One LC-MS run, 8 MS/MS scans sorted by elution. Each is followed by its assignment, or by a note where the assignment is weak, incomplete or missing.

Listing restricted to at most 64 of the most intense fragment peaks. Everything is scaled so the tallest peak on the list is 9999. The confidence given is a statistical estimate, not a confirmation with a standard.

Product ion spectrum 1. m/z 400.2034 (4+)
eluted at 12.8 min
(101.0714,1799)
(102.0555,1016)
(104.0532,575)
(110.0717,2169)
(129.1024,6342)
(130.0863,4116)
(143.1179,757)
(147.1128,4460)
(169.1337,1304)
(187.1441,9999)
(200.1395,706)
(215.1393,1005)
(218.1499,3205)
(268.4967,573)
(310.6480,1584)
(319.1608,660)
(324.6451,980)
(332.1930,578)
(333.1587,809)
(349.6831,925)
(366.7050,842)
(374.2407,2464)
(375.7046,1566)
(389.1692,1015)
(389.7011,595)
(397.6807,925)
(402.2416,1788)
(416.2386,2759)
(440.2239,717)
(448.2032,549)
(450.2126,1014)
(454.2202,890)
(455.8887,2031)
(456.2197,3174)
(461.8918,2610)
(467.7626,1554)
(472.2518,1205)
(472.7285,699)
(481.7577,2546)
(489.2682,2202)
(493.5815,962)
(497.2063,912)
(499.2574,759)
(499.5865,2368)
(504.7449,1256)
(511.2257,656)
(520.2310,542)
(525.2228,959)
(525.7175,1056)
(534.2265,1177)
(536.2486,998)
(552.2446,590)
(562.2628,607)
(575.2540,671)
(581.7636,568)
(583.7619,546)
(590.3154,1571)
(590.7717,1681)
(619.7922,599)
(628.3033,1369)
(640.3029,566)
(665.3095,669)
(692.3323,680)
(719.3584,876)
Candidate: TLQNREHETN[+0.9840]GVAK
Certainty: almost certain, 99%
Assigned peaks: imm Q 101.0714, imm E 102.0555, imm H 110.0717, y1-H2O 129.1024, y1-NH3 130.0863, y1 147.1128, a2 187.1441, y2-H2O 200.1395, b2 215.1393, y2 218.1499, y4 374.2407, b7++ 440.2239, y12+++ 461.8918, y5 489.2682, y13+++ 499.5865, b8++ 504.7449, y6 590.3154, y11-NH3++ 619.7922, y11++ 628.3033, y12++ 692.3323, y7 719.3584

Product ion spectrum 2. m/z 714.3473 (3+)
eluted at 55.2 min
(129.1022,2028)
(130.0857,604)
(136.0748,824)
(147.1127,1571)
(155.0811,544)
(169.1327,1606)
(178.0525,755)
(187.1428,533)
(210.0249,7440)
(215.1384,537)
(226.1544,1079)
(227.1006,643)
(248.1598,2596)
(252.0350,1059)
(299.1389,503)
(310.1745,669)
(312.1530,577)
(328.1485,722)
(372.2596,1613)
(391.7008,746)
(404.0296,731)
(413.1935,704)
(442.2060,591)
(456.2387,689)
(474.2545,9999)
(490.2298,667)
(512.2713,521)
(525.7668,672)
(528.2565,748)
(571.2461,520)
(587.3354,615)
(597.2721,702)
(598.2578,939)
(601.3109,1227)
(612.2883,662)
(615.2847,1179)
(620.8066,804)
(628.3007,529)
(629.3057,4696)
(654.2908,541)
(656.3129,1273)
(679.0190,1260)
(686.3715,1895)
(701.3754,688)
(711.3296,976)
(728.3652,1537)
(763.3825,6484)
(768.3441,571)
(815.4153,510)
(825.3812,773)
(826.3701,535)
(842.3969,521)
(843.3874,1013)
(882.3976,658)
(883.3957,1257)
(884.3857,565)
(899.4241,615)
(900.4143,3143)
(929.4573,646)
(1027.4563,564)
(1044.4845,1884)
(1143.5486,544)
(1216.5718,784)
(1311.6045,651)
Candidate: QQRSDLN[+0.9840]GPVDNNNIPETK at M+1
Certainty: highly likely, 90%
Assigned peaks: y1-H2O 129.1022, y1-NH3 130.0857, y1 147.1127, int GP 155.0811, int PE 227.1006, y2 248.1598, b5-H2O++ 299.1389, int PVD 312.1530, int PET 328.1485, b7-H2O++ 413.1935, b8-NH3++ 442.2060, y4-H2O 456.2387, y4 474.2545, b9-H2O++ 490.2298, y5 587.3354, b5-H2O 597.2721, b5-NH3 598.2578, y11-NH3++ 612.2883, b5 615.2847, y11++ 620.8066, b12-H2O++ 654.2908, y6 701.3754, b6-NH3 711.3296, b6 728.3652, y14++ 763.3825, b14-H2O++ 768.3441, y7 815.4153, b7-H2O 825.3812, b7-NH3 826.3701, b7 843.3874, b8-H2O 882.3976, b8-NH3 883.3957, b8 900.4143, y8 929.4573, y9-NH3 1027.4563, y9 1044.4845, y10 1143.5486

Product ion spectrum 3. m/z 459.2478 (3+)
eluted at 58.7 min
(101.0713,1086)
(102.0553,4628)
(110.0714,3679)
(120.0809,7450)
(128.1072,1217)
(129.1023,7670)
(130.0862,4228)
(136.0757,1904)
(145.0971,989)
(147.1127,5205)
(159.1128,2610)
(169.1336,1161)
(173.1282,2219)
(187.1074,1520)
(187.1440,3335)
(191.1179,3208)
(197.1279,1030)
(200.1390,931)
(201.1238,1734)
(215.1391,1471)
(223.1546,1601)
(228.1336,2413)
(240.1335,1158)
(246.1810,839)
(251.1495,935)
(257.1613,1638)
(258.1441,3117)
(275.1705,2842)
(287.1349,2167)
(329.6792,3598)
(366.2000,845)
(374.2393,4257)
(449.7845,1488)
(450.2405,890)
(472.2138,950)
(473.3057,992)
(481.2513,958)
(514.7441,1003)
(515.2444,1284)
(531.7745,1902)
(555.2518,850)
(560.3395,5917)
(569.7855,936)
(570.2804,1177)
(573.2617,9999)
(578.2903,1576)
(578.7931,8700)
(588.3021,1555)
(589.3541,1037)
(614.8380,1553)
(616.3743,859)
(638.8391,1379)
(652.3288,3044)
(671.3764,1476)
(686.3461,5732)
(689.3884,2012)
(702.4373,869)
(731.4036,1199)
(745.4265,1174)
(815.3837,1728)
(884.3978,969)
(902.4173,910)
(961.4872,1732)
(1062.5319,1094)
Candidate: TAREDLESVVQK at M+1
Certainty: almost certain, 99%
Assigned peaks: imm Q 101.0713, imm E 102.0553, y1-H2O 129.1023, y1-NH3 130.0862, a2 145.0971, y1 147.1127, y2-H2O 257.1613, y2-NH3 258.1441, y2 275.1705, b5++ 287.1349, y3 374.2393, y8-H2O++ 450.2405, int ARED 472.2138, y4 473.3057, b5-H2O 555.2518, y5 560.3395, b5 573.2617, y6-H2O 671.3764, b6 686.3461, y6 689.3884, b7 815.3837, b8 902.4173

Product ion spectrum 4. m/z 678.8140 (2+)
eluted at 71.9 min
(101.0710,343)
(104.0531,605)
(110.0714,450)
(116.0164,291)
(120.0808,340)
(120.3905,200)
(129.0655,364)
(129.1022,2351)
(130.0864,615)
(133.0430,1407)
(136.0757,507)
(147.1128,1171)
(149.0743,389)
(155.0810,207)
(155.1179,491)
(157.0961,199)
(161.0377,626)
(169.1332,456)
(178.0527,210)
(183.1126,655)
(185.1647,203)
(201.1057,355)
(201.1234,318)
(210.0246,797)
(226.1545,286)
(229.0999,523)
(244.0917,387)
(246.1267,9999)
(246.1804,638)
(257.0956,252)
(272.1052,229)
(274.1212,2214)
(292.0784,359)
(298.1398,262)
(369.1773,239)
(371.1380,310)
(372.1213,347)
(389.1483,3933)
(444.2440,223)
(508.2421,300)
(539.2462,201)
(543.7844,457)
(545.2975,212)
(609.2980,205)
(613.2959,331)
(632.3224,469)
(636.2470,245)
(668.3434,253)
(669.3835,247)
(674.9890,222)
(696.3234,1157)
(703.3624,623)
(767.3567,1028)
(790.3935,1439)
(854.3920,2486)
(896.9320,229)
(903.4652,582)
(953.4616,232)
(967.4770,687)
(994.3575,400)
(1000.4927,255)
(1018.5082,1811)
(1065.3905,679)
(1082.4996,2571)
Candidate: C[+57.0215]IDLSASTM[+15.9949]DVK at M+1
Certainty: almost certain, 99%
Assigned peaks: imm M 104.0531, y1-H2O 129.1022, y1-NH3 130.0864, a1 133.0430, y1 147.1128, int LS-H2O 183.1126, int LS 201.1234, a2 246.1267, y2 246.1804, b2 274.1212, b3-H2O 371.1380, b3 389.1483, y4-CH4SO 444.2440, y4 508.2421, y5 609.2980, y6-CH4SO 632.3224, y6 696.3234, y7-CH4SO 703.3624, y7 767.3567, y8-CH4SO 790.3935, y8 854.3920, y9 967.4770, y10-CH4SO 1018.5082, y10 1082.4996

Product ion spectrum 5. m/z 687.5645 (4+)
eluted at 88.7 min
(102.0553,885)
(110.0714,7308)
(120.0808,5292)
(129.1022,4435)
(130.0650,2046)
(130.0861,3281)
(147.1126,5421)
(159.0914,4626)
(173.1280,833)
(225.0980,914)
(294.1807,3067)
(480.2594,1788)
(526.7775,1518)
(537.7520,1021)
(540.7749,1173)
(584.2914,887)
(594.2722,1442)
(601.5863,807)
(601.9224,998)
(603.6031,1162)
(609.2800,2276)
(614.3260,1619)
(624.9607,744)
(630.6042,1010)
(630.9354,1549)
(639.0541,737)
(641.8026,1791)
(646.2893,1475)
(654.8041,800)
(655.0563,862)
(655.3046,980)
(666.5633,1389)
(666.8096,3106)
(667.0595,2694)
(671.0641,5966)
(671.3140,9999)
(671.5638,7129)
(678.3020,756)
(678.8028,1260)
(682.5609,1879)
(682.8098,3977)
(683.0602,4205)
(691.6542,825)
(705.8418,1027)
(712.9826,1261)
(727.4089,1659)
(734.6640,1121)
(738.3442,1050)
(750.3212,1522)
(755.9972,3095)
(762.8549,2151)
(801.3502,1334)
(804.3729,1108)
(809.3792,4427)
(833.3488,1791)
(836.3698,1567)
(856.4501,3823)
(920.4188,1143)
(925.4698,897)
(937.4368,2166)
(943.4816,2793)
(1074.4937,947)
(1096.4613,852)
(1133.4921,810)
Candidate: EIRSQLESHSDQNM[+15.9949]HQAEEWFK at M+2
Certainty: almost certain, 99%
Assigned peaks: a1 102.0553, imm H 110.0714, imm F 120.0808, y1-H2O 129.1022, y1-NH3 130.0861, y1 147.1126, imm W 159.0914, int SH 225.0980, y2 294.1807, y3 480.2594, y8++ 537.7520, b9++ 540.7749, b10++ 584.2914, y14+++ 601.5863, y14+++ isotope 601.9224, b15+++ 603.6031, b5 614.3260, y15+++ 630.6042, y15+++ isotope 630.9354, b11++ 641.8026, b16+++ 646.2893, y21++++ 654.8041, y21++++ isotope 655.0563, y21++++ 2nd isotope 655.3046, precursor-CH4SO++++ 671.0641, precursor-CH4SO++++ isotope 671.3140, precursor-CH4SO++++ 2nd isotope 671.5638, precursor-H2O++++ 682.5609, precursor-NH3++++ 682.8098, precursor-NH3++++ isotope 683.0602, b18+++ 712.9826, b6 727.4089, y5 738.3442, b19+++ 755.9972, b13++ 762.8549, y13-CH4SO++ 801.3502, y6 809.3792, y13++ 833.3488, b14++ 836.3698, b7 856.4501, y7-NH3 920.4188, b8-H2O 925.4698, y7 937.4368, b8 943.4816, y8 1074.4937, b19++ 1133.4921

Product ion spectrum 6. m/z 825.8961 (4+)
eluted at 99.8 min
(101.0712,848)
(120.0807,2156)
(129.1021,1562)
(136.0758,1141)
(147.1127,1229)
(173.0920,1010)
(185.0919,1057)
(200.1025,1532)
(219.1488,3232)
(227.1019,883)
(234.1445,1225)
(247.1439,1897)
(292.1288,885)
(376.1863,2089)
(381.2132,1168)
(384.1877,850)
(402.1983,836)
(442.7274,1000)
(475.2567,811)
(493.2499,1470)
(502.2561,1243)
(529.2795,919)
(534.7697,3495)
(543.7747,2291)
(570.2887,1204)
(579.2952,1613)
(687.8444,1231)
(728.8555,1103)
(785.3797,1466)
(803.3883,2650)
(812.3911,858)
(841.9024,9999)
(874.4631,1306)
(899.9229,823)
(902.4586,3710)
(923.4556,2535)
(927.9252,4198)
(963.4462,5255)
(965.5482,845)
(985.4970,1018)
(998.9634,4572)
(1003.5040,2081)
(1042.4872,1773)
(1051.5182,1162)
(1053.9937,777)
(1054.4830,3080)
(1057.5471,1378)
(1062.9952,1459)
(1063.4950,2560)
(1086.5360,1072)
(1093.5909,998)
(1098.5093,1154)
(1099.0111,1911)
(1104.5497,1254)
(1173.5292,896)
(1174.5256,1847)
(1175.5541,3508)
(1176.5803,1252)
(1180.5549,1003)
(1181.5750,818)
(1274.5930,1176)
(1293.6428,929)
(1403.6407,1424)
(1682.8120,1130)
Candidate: LRESETSVTTAQAAGDPEYLEQPSRSDFSK at M+1
Certainty: almost certain, 99%
Assigned peaks: imm Q 101.0712, imm F 120.0807, y1-H2O 129.1021, imm Y 136.0758, y1 147.1127, int TA 173.0920, int PS 185.0919, int AQ 200.1025, int PE 227.1019, y2 234.1445, y3 381.2132, b7++ 402.1983, b8-H2O++ 442.7274, b9-H2O++ 493.2499, b9++ 502.2561, b10-H2O++ 543.7747, b11-H2O++ 579.2952, b13++ 687.8444, y12++ 728.8555, b7-H2O 785.3797, b7 803.3883, y14++ 841.9024, a8 874.4631, b8 902.4586, y8 923.4556, y16++ 927.9252, y17++ 963.4462, b9-H2O 985.4970, y18++ 998.9634, b9 1003.5040, y9 1051.5182, y19-H2O++ 1053.9937, y19-NH3++ 1054.4830, y19++ 1062.9952, y19++ isotope 1063.4950, b10-H2O 1086.5360, y20++ 1098.5093, y20++ isotope 1099.0111, b10 1104.5497, y10 1180.5549, y11 1293.6428, y14 1682.8120

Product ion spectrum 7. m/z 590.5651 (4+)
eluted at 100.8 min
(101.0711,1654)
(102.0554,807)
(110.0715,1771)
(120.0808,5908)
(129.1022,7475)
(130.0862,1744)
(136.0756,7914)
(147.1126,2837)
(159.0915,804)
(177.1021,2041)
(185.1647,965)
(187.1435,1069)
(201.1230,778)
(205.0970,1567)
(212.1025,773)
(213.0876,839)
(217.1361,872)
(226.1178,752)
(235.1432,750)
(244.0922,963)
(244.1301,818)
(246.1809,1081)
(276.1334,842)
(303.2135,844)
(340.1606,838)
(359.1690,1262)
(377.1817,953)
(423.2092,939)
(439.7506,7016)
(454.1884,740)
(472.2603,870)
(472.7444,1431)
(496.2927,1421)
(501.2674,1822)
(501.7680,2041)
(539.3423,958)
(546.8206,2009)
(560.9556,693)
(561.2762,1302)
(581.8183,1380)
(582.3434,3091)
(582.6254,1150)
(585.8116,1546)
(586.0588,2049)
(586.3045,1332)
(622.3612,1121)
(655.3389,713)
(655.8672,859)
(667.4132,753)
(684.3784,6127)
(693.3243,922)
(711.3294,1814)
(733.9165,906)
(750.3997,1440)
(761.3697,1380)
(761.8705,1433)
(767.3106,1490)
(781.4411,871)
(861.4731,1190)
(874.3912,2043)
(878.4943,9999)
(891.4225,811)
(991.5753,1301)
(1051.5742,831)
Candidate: QDIDKQYVGFATLPNQVHRK at M+2
Certainty: almost certain, 99%
Assigned peaks: a1 101.0711, imm H 110.0715, imm F 120.0808, y1-H2O 129.1022, y1-NH3 130.0862, imm Y 136.0756, y1 147.1126, int GF-CO 177.1021, int GF 205.0970, int PN 212.1025, b2 244.0922, int DK 244.1301, int GFA 276.1334, y2 303.2135, int PNQ 340.1606, int GFAT 377.1817, y7++ 439.7506, b4-H2O 454.1884, y8++ 496.2927, y4 539.3423, y9++ 546.8206, y10++ 582.3434, precursor-NH3++++ 585.8116, precursor-NH3++++ isotope 586.0588, precursor-NH3++++ 2nd isotope 586.3045, y11++ 655.8672, y12++ 684.3784, b6-NH3 711.3294, y13++ 733.9165, y6 781.4411, y7-NH3 861.4731, b7-NH3 874.3912, y7 878.4943, b7 891.4225, y8 991.5753

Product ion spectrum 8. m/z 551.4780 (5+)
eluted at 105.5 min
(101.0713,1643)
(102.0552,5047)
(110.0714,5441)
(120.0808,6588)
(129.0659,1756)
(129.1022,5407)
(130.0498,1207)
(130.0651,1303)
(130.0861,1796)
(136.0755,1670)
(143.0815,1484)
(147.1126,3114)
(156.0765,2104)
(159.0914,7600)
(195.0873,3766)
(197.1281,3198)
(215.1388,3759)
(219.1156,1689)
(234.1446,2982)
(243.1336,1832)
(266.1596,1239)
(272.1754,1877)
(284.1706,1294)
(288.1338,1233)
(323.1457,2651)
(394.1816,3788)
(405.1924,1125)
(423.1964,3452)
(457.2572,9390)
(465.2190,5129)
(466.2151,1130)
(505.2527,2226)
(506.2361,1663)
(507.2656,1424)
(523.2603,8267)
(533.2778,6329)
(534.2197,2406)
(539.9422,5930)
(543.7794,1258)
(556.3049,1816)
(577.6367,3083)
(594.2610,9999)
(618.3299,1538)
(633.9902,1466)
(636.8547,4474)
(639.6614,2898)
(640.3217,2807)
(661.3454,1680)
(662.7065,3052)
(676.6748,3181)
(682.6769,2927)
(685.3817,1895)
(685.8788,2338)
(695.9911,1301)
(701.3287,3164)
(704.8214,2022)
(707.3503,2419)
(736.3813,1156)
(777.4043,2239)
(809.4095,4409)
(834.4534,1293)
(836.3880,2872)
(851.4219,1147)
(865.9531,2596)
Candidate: GHQAAEIEWLGFRKPSQADM[+15.9949]LHSK at M+1
Certainty: more likely than not, 75%
Other candidates: GHQAAEIEWLGFRKP[+15.9949]SQADMLHSK at M+1 (less likely, 15%)
Assigned peaks (top candidate): imm Q 101.0713, imm E 102.0552, imm H 110.0714, imm F 120.0808, y1-H2O 129.1022, y1-NH3 130.0861, int AA 143.0815, y1 147.1126, imm W 159.0914, b2 195.0873, int EI-CO 215.1388, y2 234.1446, int EI 243.1336, b3 323.1457, b4 394.1816, b5 465.2190, y14+++ 539.9422, y15+++ 577.6367, b6 594.2610, y16+++ 639.6614, y17+++ 682.6769, b7 707.3503, y14++ 809.4095, b8 836.3880, y15++ 865.9531

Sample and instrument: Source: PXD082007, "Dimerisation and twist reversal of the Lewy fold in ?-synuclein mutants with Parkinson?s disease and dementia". Origin (species): Homo sapiens. The sample: material: brain; extract: sarkosyl-insoluble fraction; clinical group: Parkinson's disease; method: label-free LC-MS/MS, Q Exactive Plus. enzyme=trypsin. Fragmented by HCD.